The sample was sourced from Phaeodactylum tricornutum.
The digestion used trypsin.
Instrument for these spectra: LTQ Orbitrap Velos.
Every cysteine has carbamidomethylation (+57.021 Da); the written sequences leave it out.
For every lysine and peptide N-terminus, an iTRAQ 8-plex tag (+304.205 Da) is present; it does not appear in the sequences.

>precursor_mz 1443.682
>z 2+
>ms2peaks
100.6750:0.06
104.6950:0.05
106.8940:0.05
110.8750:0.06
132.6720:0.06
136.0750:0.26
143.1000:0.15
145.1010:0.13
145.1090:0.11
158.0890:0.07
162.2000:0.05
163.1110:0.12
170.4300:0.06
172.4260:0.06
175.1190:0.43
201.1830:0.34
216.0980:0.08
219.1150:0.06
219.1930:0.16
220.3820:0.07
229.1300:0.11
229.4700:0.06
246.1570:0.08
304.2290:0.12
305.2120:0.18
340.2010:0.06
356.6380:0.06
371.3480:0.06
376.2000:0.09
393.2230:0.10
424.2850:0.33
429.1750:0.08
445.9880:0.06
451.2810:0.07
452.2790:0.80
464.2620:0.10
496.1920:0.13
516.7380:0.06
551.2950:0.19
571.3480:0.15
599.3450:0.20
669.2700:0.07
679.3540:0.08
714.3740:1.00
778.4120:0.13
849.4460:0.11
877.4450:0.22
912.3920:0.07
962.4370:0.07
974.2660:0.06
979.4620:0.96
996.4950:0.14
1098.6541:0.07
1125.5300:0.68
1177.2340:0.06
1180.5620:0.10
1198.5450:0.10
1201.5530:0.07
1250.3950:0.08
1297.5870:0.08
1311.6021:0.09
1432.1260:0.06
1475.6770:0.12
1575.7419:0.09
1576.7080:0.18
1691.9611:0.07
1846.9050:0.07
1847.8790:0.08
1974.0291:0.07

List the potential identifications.
FFDYYGTLTYADEW[+31.9898]VQSAFAR
ID confidence: 90%
Alternatives: n/a

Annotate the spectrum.
- y1, 175.1190
- y2, 246.1570
- y3, 393.2230
- y4, 464.2620
- y5, 551.2950
- y6, 679.3540
- y7, 778.4120
- y8, 996.4950
- y9, 1125.5300
- y11, 1311.6021
- b1, 452.2790
- b2, 599.3450
- b3, 714.3740
- b4, 877.4450
- b10, 1575.7419
- y2-NH3, 229.1300
- y3-NH3, 376.2000
- y8-NH3, 979.4620
- b7-H2O, 1180.5620
- a1, 424.2850
- a2, 571.3480
- a4, 849.4460
- int(QS), 216.0980
- int(AF), 219.1150
- Imm-Y, 136.0750
- whole tag, 305.2120